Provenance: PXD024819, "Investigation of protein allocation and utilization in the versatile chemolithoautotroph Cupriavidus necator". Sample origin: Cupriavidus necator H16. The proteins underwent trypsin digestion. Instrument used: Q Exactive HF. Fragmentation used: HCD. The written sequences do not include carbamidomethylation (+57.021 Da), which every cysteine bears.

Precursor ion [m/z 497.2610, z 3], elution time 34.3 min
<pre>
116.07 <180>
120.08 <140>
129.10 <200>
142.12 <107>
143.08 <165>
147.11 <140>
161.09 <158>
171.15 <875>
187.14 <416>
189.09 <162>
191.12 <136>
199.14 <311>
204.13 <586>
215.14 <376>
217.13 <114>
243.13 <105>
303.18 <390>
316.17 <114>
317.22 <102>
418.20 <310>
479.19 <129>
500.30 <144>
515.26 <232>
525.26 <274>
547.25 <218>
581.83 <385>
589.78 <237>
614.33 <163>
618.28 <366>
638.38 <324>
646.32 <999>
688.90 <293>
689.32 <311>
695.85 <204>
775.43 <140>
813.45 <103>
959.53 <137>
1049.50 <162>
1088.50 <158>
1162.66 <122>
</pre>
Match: VVLESVLRN[+0.9840]CDGK (95%)
Modified residues: deamidation on N9
Precursor mass error: +0.4 ppm
Backbone bonds with an ion: 7 of 12
From protein: Aconitate hydratase (acnA, Q0K8F1)
Protein's organism: Cupriavidus necator
Residues the ladder does not order: S5-N9, C10-D11
Annotation:
<pre>
116.07 <180> = unassigned
120.08 <140> = unassigned
129.10 <200> = y1-H2O
142.12 <107> = unassigned
143.08 <165> = unassigned
147.11 <140> = y1
161.09 <158> = unassigned
171.15 <875> = a2
187.14 <416> = unassigned
189.09 <162> = unassigned
191.12 <136> = unassigned
199.14 <311> = b2
204.13 <586> = y2
215.14 <376> = unassigned
217.13 <114> = unassigned
243.13 <105> = unassigned
303.18 <390> = unassigned
316.17 <114> = unassigned
317.22 <102> = unassigned
418.20 <310> = unassigned
479.19 <129> = y4
500.30 <144> = unassigned
515.26 <232> = unassigned
525.26 <274> = y9++
547.25 <218> = unassigned
581.83 <385> = unassigned
589.78 <237> = y10++
614.33 <163> = unassigned
618.28 <366> = unassigned
638.38 <324> = unassigned
646.32 <999> = y11++
688.90 <293> = unassigned
689.32 <311> = unassigned
695.85 <204> = y12++
775.43 <140> = unassigned
813.45 <103> = unassigned
959.53 <137> = unassigned
1049.50 <162> = y9
1088.50 <158> = unassigned
1162.66 <122> = unassigned
</pre>